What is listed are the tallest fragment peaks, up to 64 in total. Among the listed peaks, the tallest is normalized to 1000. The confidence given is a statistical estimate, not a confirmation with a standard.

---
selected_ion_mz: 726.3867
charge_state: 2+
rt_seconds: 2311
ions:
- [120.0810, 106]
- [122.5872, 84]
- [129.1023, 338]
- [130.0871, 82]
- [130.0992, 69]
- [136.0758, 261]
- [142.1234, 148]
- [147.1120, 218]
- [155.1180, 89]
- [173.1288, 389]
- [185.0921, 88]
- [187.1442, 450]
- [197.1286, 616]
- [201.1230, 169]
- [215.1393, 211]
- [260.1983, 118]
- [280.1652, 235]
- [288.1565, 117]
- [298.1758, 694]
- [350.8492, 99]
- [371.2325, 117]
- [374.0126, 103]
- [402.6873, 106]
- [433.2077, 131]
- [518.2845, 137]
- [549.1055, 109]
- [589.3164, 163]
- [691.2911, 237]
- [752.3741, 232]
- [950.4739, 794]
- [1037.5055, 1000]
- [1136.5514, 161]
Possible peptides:
1. ITTVSPTYAEEIK: 99%
Formula: C65H106N14O23
Monoisotopic mass: 1450.7555 Da
Explained intensity: 83%
Bonds covered: 8 of 12
Fragment matches: 1037.5055 y9 | 950.4739 y8 | 298.1758 b3-18 | 197.1286 b2-18 | 187.1442 a2 | 173.1288 int(TV-28) | 129.1023 y1-18 | 136.0758 Y immonium | 691.2911 int(PTYAEE) | 752.3741 y6 | 147.1120 y1 | 215.1393 b2 | 201.1230 int(TV) | 589.3164 y5 | 518.2845 y4 | 433.2077 int(PTYA) | 260.1983 y2 | 371.2325 y3-18 | 288.1565 int(TVS) | 185.0921 int(SP) | 130.0871 y1-17

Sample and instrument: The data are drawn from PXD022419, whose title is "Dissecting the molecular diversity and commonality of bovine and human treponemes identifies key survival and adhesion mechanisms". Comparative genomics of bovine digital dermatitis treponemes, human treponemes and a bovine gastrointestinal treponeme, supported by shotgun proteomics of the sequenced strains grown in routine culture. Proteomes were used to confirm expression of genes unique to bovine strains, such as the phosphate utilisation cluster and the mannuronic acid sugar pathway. Sample details: organism: Treponema pedis; material: cell pellet. Proteins were subjected to digestion with trypsin. The instrument used was Q Exactive.